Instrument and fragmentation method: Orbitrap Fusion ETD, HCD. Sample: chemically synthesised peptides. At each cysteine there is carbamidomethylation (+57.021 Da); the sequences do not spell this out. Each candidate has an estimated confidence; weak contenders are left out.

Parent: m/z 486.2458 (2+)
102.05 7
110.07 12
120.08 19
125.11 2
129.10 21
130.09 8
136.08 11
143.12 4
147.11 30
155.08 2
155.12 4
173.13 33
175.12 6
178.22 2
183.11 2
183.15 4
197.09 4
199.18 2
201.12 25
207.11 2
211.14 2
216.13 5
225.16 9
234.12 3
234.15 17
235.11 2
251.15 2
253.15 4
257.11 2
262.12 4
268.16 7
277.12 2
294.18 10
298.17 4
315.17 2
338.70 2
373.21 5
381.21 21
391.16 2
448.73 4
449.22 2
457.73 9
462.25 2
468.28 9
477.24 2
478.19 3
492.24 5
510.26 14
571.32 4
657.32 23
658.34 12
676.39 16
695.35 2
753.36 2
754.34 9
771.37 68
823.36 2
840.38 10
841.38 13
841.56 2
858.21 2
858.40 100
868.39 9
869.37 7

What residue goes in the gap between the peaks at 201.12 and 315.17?
The difference is 114.05, which corresponds to asparagine (N), residue mass 114.04.

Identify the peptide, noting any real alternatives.
LSNFESFK - 99%

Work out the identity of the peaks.
858.40 [y_7+] | 771.37 [y_6+] | 173.13 [a_2+] | 147.11 [y_1+] | 201.12 [b_2+] | 657.32 [y_5+] | 381.21 [y_3+] | 129.10 [y_1-H2O+] | 120.08 [imm. F] | 510.26 [y_4+] | 294.18 [y_2+] | 840.38 [y_7-H2O+] | 754.34 [y_6-NH3+] | 130.09 [y_1-NH3+] | 102.05 [imm. E] | 492.24 [y_4-H2O+] | 262.12 [internal NF] | 478.19 [internal SNFE] | 234.12 [internal NF-CO] | 477.24 [precursor-H2O++] | 183.11 [b_2-H2O+] | 315.17 [b_3+] | 391.16 [internal NFE] | 753.36 [y_6-H2O+] | 277.12 [internal FE] | 235.11 [internal SF] | 207.11 [internal SF-CO]

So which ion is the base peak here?
Ion: y_7+. m/z: 858.40. Corresponds to the last 7 residues (SNFESFK), charge 1+.